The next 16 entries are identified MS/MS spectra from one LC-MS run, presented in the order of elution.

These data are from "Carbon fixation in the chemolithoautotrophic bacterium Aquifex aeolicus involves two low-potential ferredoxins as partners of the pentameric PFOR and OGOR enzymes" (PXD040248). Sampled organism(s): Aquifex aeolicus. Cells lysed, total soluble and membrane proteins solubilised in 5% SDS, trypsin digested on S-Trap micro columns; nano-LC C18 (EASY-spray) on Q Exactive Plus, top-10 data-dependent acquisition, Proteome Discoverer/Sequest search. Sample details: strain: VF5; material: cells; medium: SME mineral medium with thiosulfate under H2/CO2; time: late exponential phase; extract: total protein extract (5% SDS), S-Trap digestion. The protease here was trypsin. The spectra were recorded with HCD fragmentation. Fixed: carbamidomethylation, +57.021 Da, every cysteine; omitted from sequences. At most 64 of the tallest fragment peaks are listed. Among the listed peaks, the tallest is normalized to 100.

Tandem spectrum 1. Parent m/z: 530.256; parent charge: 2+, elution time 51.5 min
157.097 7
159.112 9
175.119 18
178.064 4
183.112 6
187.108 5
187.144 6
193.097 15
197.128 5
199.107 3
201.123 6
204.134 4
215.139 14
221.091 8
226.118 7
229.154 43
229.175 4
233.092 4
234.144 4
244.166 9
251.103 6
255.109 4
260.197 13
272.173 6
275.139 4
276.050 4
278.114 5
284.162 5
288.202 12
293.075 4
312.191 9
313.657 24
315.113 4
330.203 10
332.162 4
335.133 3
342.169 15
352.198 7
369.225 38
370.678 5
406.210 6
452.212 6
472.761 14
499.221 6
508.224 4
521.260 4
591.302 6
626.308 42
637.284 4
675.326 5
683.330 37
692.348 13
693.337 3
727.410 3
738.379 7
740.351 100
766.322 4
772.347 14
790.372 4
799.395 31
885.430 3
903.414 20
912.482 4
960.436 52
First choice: VGYGGPCPPR (confident)
Modifications: only the fixed ones; Chemical formula: C46H70N14O13S; Organism: Aquifex aeolicus
Ions assigned:
175.119	y(1)
272.173	y(2)
369.225	y(3)
626.308	y(5)
313.657	y(5) 2+
683.330	y(6)
342.169	y(6) 2+
740.351	y(7)
370.678	y(7) 2+
903.414	y(8)
452.212	y(8) 2+
960.436	y(9)
157.097	b(2)
352.198	y(3)-NH3
193.097	internal GY-CO
221.091	internal GY
278.114	internal GYG
315.113	internal GPC
335.133	internal GYGG

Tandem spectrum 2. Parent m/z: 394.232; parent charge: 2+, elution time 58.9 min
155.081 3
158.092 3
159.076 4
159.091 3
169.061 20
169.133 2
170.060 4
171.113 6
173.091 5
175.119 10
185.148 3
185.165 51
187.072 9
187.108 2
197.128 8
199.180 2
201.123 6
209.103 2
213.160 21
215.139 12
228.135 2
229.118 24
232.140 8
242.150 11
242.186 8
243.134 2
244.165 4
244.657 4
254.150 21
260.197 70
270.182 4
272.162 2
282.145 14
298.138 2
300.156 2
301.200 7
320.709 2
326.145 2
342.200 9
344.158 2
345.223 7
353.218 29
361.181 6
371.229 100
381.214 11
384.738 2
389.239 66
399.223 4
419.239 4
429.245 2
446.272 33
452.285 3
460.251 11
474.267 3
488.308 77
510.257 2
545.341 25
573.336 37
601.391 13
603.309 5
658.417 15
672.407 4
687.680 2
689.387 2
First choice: EGLVEIK (confident)
Modifications: none; Chemical formula: C35H62N8O12; Organism: Aquifex aeolicus
Ions assigned:
260.197	y(2)
389.239	y(3)
488.308	y(4)
244.657	y(4) 2+
601.391	y(5)
301.200	y(5) 2+
658.417	y(6)
187.072	b(2)
300.156	b(3)
399.223	b(4)
242.186	y(2)-H2O
371.229	y(3)-H2O
169.061	b(2)-H2O
282.145	b(3)-H2O
381.214	b(4)-H2O
510.257	b(5)-H2O
159.076	a(2)
272.162	a(3)
171.113	internal GL
185.165	internal LV-CO
201.123	internal VE-CO
213.160	internal LV
215.139	internal EI-CO
229.118	internal VE
243.134	internal EI
270.182	internal GLV
342.200	internal LVE

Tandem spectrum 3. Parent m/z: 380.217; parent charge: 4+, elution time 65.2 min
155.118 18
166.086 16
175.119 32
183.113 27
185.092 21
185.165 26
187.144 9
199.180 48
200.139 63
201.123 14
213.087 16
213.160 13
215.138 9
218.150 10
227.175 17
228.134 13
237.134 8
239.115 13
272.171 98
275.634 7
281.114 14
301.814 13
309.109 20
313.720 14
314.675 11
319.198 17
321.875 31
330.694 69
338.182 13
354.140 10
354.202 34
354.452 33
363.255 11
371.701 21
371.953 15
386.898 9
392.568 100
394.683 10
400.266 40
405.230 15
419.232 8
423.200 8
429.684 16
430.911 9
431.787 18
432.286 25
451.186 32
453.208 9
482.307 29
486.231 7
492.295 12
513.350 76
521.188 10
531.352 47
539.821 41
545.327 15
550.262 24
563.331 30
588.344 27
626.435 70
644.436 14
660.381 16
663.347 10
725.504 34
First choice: NLDPDTHVIIKPR (confident)
Modifications: none; Chemical formula: C67H112N20O20; Organism: Aquifex aeolicus
Ions assigned:
175.119	y(1)
272.171	y(2)
400.266	y(3)
513.350	y(4)
626.435	y(5)
313.720	y(5) 2+
725.504	y(6)
363.255	y(6) 2+
431.787	y(7) 2+
482.307	y(8) 2+
321.875	y(8) 3+
539.821	y(9) 2+
588.344	y(10) 2+
392.568	y(10) 3+
430.911	y(11) 3+
228.134	b(2)
200.139	a(2)
185.092	internal DP-CO
185.165	internal VI-CO
199.180	internal II-CO
213.087	internal DP
213.160	internal VI
227.175	internal II
237.134	internal HV
239.115	internal TH
338.182	internal THV
354.140	internal DTH
453.208	internal DTHV
550.262	internal PDTHV
663.347	internal PDTHVI

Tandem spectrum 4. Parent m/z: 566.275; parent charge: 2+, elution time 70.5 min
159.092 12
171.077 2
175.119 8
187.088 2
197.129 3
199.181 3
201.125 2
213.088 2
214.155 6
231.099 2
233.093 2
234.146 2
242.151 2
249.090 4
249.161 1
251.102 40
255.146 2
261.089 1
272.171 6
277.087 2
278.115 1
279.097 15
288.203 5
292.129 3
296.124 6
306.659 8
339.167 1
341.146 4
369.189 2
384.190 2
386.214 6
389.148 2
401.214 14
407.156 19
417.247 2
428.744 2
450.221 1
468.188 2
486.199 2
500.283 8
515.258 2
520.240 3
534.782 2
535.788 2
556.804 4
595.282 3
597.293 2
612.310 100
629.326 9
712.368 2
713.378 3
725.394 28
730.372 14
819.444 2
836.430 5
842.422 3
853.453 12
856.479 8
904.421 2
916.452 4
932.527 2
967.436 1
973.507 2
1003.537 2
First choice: DYQLPENPR (confident)
Modifications: none; Chemical formula: C49H74N14O17; Organism: Aquifex aeolicus
Ions assigned:
175.119	y(1)
272.171	y(2)
386.214	y(3)
515.258	y(4)
612.310	y(5)
306.659	y(5) 2+
725.394	y(6)
853.453	y(7)
279.097	b(2)
407.156	b(3)
520.240	b(4)
255.146	y(2)-NH3
369.189	y(3)-NH3
595.282	y(5)-NH3
836.430	y(7)-NH3
261.089	b(2)-H2O
389.148	b(3)-H2O
251.102	a(2)
214.155	internal QL-CO
242.151	internal QL
292.129	internal YQ
341.146	internal PEN

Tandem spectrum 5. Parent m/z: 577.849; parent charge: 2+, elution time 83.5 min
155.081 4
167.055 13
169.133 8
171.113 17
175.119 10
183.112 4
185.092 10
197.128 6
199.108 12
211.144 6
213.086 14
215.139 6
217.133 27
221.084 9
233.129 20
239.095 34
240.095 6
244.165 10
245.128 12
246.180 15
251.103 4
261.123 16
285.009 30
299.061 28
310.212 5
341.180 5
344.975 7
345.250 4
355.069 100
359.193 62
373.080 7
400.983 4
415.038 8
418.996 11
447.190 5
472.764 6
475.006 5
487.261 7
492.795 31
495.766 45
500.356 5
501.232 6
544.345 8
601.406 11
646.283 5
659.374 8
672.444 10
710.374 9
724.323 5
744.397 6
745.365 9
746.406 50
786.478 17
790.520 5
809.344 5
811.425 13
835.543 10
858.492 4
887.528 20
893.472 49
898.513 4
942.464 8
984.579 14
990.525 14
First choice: VAPTNATVLLR (fairly confident)
Modifications: none; Chemical formula: C51H91N15O15; Organism: Aquifex aeolicus
Ions assigned:
175.119	y(1)
500.356	y(4)
601.406	y(5)
672.444	y(6)
786.478	y(7)
887.528	y(8)
984.579	y(9)
492.795	y(9) 2+
171.113	b(2)
Another precursor seems to contribute: YPFSDAQVVK (2+, m/z 577.30): y(2) 246.180, b(2) 261.123, y(3) 345.250, y(5) 544.345, y(6) 659.374, y(7) 746.406, b(7) 809.344, y(8) 893.472, y(9) 990.525

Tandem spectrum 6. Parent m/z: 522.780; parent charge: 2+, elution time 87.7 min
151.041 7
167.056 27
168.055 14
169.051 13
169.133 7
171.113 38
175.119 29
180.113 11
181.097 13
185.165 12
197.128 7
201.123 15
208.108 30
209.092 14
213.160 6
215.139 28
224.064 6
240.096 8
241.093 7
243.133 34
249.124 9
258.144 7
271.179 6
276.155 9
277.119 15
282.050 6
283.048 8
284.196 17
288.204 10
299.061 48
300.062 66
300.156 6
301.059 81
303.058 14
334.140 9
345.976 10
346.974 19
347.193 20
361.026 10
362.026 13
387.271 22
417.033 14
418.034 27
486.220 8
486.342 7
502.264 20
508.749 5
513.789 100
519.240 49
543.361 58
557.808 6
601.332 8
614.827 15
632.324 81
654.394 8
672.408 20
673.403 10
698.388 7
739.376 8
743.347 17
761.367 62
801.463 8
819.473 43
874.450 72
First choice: GILELGDAEK (confident)
Modifications: none; Chemical formula: C45H77N11O17; Organism: Aquifex aeolicus
Ions assigned:
276.155	y(2)
347.193	y(3)
519.240	y(5)
632.324	y(6)
761.367	y(7)
874.450	y(8)
171.113	b(2)
284.196	b(3)
258.144	y(2)-H2O
300.156	internal ELG

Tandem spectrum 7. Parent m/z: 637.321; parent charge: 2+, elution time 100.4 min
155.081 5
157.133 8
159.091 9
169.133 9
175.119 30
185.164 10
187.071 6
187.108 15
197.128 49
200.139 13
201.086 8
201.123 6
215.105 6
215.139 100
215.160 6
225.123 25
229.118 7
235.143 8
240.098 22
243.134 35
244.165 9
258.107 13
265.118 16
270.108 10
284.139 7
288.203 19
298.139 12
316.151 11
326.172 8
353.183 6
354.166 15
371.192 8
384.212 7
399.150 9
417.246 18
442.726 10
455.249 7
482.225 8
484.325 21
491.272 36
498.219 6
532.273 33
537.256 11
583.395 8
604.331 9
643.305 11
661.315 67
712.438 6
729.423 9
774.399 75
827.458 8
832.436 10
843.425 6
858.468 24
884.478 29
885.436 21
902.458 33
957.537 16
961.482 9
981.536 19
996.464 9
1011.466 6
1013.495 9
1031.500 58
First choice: EIEQLEDELR (fairly confident)
Modifications: none; Chemical formula: C53H88N14O22; Organism: Aquifex aeolicus
Ions assigned:
175.119	y(1)
288.203	y(2)
417.246	y(3)
532.273	y(4)
661.315	y(5)
774.399	y(6)
902.458	y(7)
1031.500	y(8)
243.134	b(2)
643.305	y(5)-H2O
885.436	y(7)-NH3
442.726	y(7)-H2O 2+
1013.495	y(8)-H2O
225.123	b(2)-H2O
354.166	b(3)-H2O
482.225	b(4)-H2O
215.139	a(2)
240.098	internal EQ-H2O
258.107	internal EQ
353.183	internal IEQ-H2O
371.192	internal IEQ

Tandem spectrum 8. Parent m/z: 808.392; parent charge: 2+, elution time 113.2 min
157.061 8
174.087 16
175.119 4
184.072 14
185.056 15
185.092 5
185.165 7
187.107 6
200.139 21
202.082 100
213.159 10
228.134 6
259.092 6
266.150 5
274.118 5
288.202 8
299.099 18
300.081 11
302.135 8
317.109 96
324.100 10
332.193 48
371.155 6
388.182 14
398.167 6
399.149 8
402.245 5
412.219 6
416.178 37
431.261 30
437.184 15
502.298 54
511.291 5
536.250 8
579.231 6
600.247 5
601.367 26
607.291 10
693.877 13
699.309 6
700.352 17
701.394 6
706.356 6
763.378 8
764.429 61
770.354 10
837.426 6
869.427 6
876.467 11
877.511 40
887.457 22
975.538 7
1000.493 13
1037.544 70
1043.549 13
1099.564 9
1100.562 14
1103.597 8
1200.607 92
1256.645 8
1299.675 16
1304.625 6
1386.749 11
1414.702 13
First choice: NSDVYCIYVAVGQK (confident)
Modifications: only the fixed ones; Chemical formula: C71H110N18O23S; Organism: Aquifex aeolicus
Ions assigned:
332.193	y(3)
431.261	y(4)
502.298	y(5)
601.367	y(6)
764.429	y(7)
877.511	y(8)
1037.544	y(9)
1200.607	y(10)
1299.675	y(11)
1414.702	y(12)
202.082	b(2)
317.109	b(3)
416.178	b(4)
184.072	b(2)-H2O
185.056	b(2)-NH3
299.099	b(3)-H2O
300.081	b(3)-NH3
398.167	b(4)-H2O
399.149	b(4)-NH3
174.087	a(2)
388.182	a(4)
228.134	internal AVG
302.135	internal SDV
324.100	internal YC
437.184	internal YCI
536.250	internal VYCI
600.247	internal YCIY

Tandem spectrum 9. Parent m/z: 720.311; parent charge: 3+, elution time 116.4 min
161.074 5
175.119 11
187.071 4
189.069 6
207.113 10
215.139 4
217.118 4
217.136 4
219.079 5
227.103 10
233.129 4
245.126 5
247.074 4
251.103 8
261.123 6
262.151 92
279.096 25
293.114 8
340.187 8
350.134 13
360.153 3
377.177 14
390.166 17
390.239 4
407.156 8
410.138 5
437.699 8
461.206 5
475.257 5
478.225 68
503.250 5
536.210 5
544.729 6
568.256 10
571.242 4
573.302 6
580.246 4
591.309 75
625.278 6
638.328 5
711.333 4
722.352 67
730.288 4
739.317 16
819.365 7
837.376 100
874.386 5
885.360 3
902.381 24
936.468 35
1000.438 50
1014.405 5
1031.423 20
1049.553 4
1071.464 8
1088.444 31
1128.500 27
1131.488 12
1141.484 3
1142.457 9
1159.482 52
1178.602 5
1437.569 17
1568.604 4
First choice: GMIEHGNYEGAYDMLTDSR (confident)
Modifications: none; Chemical formula: C90H135N25O33S2; Organism: Aquifex aeolicus
Ions assigned:
175.119	y(1)
262.151	y(2)
377.177	y(3)
478.225	y(4)
591.309	y(5)
722.352	y(6)
837.376	y(7)
1000.438	y(8)
1071.464	y(9)
1128.500	y(10)
189.069	b(2)
568.256	b(5)
625.278	b(6)
739.317	b(7)
902.381	b(8)
1031.423	b(9)
1088.444	b(10)
544.729	b(10) 2+
1159.482	b(11)
580.246	b(11) 2+
1437.569	b(13)
1568.604	b(14)
245.126	y(2)-NH3
360.153	y(3)-NH3
573.302	y(5)-H2O
819.365	y(7)-H2O
885.360	b(8)-NH3
1014.405	b(9)-NH3
536.210	b(10)-NH3 2+
1141.484	b(11)-H2O
1142.457	b(11)-NH3
571.242	b(11)-H2O 2+
161.074	a(2)
874.386	a(8)
1131.488	a(11)
187.071	internal EG
215.139	internal LT
219.079	internal DM-CO
247.074	internal DM
251.103	internal YD-CO
279.096	internal YD
293.114	internal YE
350.134	internal YEG
407.156	internal NYE
410.138	internal YDM
461.206	internal DMLT

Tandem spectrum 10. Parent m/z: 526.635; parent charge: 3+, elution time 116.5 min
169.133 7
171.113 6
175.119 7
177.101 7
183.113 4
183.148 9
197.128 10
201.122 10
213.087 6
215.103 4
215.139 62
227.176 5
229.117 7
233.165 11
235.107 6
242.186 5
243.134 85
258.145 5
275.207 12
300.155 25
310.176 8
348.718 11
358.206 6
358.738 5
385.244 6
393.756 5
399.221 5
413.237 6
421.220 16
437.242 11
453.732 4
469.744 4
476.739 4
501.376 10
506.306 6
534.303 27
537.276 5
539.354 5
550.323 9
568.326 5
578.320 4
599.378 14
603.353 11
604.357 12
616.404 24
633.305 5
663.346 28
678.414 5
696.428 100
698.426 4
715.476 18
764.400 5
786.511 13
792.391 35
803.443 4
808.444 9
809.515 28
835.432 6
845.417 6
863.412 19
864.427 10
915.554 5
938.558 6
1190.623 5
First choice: RYTLEEAVDLLKK (confident)
Modifications: none; Chemical formula: C71H120N18O22; Organism: Aquifex aeolicus
Ions assigned:
275.207	y(2)
501.376	y(4)
616.404	y(5)
715.476	y(6)
786.511	y(7)
393.756	y(7) 2+
915.554	y(8)
421.220	b(3)
534.303	b(4)
663.346	b(5)
792.391	b(6)
1190.623	b(10)
599.378	y(5)-NH3
385.244	y(7)-NH3 2+
845.417	b(7)-H2O
506.306	a(4)
300.155	internal EAV
399.221	internal AVDL

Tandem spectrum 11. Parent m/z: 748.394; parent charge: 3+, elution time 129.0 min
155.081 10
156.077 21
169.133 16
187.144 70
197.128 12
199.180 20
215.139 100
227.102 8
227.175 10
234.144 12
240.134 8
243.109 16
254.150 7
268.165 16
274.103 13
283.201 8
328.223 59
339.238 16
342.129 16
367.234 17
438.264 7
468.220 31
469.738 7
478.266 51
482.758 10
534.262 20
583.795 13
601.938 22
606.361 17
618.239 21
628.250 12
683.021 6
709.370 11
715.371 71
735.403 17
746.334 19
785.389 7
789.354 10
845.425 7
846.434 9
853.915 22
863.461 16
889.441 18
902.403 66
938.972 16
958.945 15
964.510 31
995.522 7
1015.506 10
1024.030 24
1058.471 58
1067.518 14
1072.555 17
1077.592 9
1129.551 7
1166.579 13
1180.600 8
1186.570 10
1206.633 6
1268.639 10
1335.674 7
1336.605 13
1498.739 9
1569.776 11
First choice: VPGLVAHAYEELTQEKPFSK (confident)
Modifications: none; Chemical formula: C103H159N25O31; Organism: Aquifex aeolicus
Ions assigned:
234.144	y(2)
478.266	y(4)
606.361	y(5)
735.403	y(6)
863.461	y(7)
964.510	y(8)
482.758	y(8) 2+
1077.592	y(9)
1206.633	y(10)
1335.674	y(11)
1498.739	y(12)
1569.776	y(13)
785.389	y(13) 2+
853.915	y(14) 2+
889.441	y(15) 2+
938.972	y(16) 2+
995.522	y(17) 2+
1024.030	y(18) 2+
683.021	y(18) 3+
1072.555	y(19) 2+
715.371	y(19) 3+
197.128	b(2)
254.150	b(3)
367.234	b(4)
1166.579	b(11)
583.795	b(11) 2+
846.434	y(7)-NH3
1015.506	y(18)-NH3 2+
169.133	a(2)
339.238	a(4)
268.165	internal PGL

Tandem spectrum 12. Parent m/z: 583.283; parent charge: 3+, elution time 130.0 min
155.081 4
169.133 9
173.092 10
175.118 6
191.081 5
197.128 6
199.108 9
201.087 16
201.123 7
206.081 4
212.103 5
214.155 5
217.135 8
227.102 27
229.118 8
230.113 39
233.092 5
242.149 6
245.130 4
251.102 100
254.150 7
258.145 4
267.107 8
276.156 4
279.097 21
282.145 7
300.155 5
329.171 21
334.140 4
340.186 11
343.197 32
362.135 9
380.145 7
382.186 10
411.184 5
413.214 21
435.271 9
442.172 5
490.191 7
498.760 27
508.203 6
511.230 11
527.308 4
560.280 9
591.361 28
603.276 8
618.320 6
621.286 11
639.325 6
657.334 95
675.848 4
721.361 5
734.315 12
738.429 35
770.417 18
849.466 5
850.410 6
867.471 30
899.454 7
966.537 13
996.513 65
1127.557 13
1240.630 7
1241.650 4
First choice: DYTQLMPEIPFHEK (confident)
Modifications: none; Chemical formula: C80H118N18O24S; Organism: Aquifex aeolicus
Ions assigned:
276.156	y(2)
413.214	y(3)
560.280	y(4)
657.334	y(5)
329.171	y(5) 2+
770.417	y(6)
899.454	y(7)
996.513	y(8)
498.760	y(8) 2+
1127.557	y(9)
1240.630	y(10)
279.097	b(2)
380.145	b(3)
508.203	b(4)
621.286	b(5)
258.145	y(2)-H2O
639.325	y(5)-H2O
675.848	y(11)-H2O 2+
362.135	b(3)-H2O
490.191	b(4)-H2O
603.276	b(5)-H2O
734.315	b(6)-H2O
251.102	a(2)
199.108	internal PE-CO
212.103	internal TQ-H2O
214.155	internal QL-CO
217.135	internal LM-CO
227.102	internal PE
230.113	internal TQ
242.149	internal QL
245.130	internal LM
267.107	internal HE
340.186	internal PEI
343.197	internal TQL
382.186	internal PFH
511.230	internal PFHE
721.361	internal PEIPFH

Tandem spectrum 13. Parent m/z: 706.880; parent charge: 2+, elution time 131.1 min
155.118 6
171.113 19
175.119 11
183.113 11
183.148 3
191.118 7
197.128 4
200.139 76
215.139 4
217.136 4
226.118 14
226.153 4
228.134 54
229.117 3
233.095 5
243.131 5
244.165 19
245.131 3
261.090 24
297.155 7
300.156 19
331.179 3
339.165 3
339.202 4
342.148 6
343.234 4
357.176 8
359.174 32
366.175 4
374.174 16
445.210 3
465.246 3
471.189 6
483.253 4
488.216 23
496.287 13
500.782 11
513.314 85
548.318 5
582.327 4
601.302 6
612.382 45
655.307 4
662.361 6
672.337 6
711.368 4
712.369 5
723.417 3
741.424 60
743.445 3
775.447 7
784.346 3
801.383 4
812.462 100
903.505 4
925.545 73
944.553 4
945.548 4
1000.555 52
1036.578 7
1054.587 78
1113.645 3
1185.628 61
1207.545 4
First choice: NLMELAEVPQLR (confident)
Modifications: none; Chemical formula: C61H105N17O19S; Organism: Aquifex aeolicus
Ions assigned:
175.119	y(1)
513.314	y(4)
612.382	y(5)
741.424	y(6)
812.462	y(7)
925.545	y(8)
1054.587	y(9)
1185.628	y(10)
228.134	b(2)
359.174	b(3)
488.216	b(4)
601.302	b(5)
672.337	b(6)
801.383	b(7)
496.287	y(4)-NH3
723.417	y(6)-H2O
1036.578	y(9)-H2O
342.148	b(3)-NH3
471.189	b(4)-NH3
655.307	b(6)-NH3
784.346	b(7)-NH3
200.139	a(2)
331.179	a(3)
197.128	internal VP
215.139	internal EL-CO
217.136	internal LM-CO
226.118	internal PQ
229.117	internal EV
233.095	internal ME-CO
243.131	internal EL
245.131	internal LM
261.090	internal ME
300.156	internal AEV
339.202	internal PQL
374.174	internal LME
445.210	internal MELA

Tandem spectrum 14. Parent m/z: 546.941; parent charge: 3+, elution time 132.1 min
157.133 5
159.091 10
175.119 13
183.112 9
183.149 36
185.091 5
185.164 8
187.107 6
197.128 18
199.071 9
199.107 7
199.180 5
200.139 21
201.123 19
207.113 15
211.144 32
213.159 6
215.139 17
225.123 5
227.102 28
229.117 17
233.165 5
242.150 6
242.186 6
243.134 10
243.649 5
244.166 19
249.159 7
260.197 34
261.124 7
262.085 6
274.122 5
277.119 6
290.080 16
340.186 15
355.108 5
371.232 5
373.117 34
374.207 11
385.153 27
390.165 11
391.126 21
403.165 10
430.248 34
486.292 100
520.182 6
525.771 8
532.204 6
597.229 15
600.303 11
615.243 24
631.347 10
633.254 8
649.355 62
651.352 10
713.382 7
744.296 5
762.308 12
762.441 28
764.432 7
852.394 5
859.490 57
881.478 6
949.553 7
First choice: ELCETFPLYPELK (confident)
Modifications: only the fixed ones; Chemical formula: C76H115N15O23S; Organism: Aquifex aeolicus
Ions assigned:
260.197	y(2)
486.292	y(4)
243.649	y(4) 2+
649.355	y(5)
762.441	y(6)
859.490	y(7)
430.248	y(7) 2+
243.134	b(2)
403.165	b(3)
532.204	b(4)
633.254	b(5)
242.186	y(2)-H2O
371.232	y(3)-H2O
631.347	y(5)-H2O
225.123	b(2)-H2O
385.153	b(3)-H2O
615.243	b(5)-H2O
762.308	b(6)-H2O
215.139	a(2)
183.149	internal PL-CO
199.107	internal PE-CO
211.144	internal PL
227.102	internal PE
261.124	internal YP
262.085	internal CE-CO
274.122	internal LC
290.080	internal CE
340.186	internal PEL
373.117	internal CET-H2O
374.207	internal PLY
390.165	internal YPE
391.126	internal CET
600.303	internal PLYPE
713.382	internal PLYPEL

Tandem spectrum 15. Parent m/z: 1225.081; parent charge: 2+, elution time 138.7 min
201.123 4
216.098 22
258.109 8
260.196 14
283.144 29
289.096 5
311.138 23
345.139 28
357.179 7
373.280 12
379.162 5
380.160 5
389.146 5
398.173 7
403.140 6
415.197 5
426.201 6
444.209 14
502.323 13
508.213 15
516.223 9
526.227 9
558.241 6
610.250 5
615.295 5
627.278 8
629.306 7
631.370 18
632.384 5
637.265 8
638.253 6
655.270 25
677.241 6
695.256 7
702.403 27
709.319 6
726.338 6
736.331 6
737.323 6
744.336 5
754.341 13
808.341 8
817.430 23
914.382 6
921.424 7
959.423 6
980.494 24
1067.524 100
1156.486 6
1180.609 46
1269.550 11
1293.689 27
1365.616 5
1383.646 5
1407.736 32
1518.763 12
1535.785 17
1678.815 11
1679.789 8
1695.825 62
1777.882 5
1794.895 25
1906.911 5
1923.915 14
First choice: FYSQEVCQNLISYDAEELLK (confident)
Modifications: only the fixed ones; Chemical formula: C109H165N25O37S; Organism: Aquifex aeolicus
Ions assigned:
260.196	y(2)
373.280	y(3)
502.323	y(4)
631.370	y(5)
702.403	y(6)
817.430	y(7)
980.494	y(8)
1067.524	y(9)
1180.609	y(10)
1293.689	y(11)
1407.736	y(12)
1535.785	y(13)
1695.825	y(14)
1794.895	y(15)
1923.915	y(16)
311.138	b(2)
398.173	b(3)
526.227	b(4)
655.270	b(5)
754.341	b(6)
914.382	b(7)
1156.486	b(9)
1269.550	b(10)
1518.763	y(13)-NH3
1678.815	y(14)-NH3
1777.882	y(15)-NH3
1906.911	y(16)-NH3
380.160	b(3)-H2O
508.213	b(4)-H2O
637.265	b(5)-H2O
638.253	b(5)-NH3
736.331	b(6)-H2O
737.323	b(6)-NH3
1365.616	b(11)-NH3
283.144	a(2)
627.278	a(5)
201.123	internal IS
216.098	internal SQ
258.109	internal QE
289.096	internal CQ
345.139	internal SQE
357.179	internal QEV
379.162	internal YSQ
389.146	internal EVC
403.140	internal CQN
444.209	internal SQEV
516.223	internal CQNL

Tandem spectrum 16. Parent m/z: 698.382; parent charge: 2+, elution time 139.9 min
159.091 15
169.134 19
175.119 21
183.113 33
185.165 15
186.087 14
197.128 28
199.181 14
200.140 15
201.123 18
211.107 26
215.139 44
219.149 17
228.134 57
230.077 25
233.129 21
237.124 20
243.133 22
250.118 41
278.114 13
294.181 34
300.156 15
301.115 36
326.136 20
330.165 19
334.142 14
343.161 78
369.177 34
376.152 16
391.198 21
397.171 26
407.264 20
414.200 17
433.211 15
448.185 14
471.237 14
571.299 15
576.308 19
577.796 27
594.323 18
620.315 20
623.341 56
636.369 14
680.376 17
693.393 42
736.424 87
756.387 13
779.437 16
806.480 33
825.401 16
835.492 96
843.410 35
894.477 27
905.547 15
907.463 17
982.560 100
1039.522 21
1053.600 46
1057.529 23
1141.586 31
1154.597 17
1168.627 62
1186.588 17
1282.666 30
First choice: LNDAFVISELFK (confident)
Modifications: none; Chemical formula: C66H102N14O19; Organism: Aquifex aeolicus
Ions assigned:
294.181	y(2)
407.264	y(3)
623.341	y(5)
736.424	y(6)
835.492	y(7)
982.560	y(8)
1053.600	y(9)
1168.627	y(10)
1282.666	y(11)
228.134	b(2)
343.161	b(3)
414.200	b(4)
576.308	y(10)-NH3 2+
211.107	b(2)-NH3
326.136	b(3)-NH3
397.171	b(4)-NH3
756.387	b(7)-NH3
200.140	a(2)
183.113	internal IS-H2O
201.123	internal IS
215.139	internal EL-CO
230.077	internal ND
243.133	internal EL
301.115	internal NDA
330.165	internal ISE
334.142	internal DAF
433.211	internal DAFV
448.185	internal NDAF
Another precursor seems to contribute: GRWENLSPVFVIGGVFSVK (3+, m/z 697.72): y(6) 636.369, y(7) 693.393, y(8) 806.480, b(7) 843.410, y(9) 905.547